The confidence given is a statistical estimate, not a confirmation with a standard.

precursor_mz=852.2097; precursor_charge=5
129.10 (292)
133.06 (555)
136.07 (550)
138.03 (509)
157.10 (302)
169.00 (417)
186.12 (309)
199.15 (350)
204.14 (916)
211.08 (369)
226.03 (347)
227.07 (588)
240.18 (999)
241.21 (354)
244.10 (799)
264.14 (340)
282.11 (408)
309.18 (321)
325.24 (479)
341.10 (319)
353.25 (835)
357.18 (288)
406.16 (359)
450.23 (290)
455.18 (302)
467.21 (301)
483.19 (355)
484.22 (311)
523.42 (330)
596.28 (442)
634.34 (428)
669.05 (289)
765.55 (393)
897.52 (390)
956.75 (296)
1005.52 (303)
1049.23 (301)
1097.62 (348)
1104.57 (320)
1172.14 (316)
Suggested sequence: unknown
Precursor neutral mass: 4256.012 Da

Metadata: The origin of the sample is Mus musculus. The instrument in this experiment was Orbitrap Fusion Lumos. Fragment tolerance: 0.5 m/z.